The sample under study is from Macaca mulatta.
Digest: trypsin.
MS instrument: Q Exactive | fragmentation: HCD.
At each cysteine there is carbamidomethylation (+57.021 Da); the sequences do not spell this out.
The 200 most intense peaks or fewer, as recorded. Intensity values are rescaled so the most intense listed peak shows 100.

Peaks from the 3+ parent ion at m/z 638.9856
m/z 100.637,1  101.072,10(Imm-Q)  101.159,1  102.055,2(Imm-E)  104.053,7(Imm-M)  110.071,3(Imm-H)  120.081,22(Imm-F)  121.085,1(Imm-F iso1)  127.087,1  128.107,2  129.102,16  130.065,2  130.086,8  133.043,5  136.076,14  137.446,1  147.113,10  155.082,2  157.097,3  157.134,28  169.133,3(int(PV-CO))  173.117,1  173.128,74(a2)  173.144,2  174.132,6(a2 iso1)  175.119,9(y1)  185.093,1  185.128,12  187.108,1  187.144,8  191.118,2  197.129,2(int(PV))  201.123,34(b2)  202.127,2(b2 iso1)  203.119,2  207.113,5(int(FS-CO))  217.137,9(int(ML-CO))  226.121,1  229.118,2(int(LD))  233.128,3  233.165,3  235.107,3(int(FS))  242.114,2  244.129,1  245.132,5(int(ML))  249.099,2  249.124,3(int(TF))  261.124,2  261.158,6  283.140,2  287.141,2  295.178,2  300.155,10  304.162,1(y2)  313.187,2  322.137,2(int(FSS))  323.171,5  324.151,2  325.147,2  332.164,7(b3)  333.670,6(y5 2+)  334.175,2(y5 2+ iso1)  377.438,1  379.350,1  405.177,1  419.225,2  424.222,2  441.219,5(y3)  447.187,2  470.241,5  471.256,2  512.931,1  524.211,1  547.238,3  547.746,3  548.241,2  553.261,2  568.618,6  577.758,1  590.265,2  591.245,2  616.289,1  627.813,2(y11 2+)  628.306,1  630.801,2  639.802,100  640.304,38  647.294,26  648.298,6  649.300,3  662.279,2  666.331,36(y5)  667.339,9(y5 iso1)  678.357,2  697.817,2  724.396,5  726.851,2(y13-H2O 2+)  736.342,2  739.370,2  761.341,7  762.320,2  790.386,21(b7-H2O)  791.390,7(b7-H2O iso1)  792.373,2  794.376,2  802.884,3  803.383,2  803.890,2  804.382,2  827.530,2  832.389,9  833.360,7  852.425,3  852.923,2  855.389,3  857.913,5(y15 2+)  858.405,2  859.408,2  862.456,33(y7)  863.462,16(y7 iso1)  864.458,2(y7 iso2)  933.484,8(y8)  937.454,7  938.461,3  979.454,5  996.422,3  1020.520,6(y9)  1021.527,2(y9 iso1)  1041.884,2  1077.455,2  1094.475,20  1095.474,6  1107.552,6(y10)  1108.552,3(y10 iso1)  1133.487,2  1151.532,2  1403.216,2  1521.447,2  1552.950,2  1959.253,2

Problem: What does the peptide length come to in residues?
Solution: Residue count: 17.

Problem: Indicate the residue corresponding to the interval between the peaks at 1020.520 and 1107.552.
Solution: Gap 87.032: serine (S), residue mass 87.032.

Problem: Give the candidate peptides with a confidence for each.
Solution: TVMLDTFSSAPVPQHER [confident]

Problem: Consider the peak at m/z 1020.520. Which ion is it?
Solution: m/z 1020.520: y9, the last 9 residues (SAPVPQHER), charge 1+.

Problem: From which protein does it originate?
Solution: Reelin (RELN, A0A1D5RDB7), residues 2668 to 2684 (not unique: other genes encoding it, 1).

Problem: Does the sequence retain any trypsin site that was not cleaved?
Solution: None.

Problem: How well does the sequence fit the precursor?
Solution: The expected m/z is 638.9841, making the error +2.3 ppm.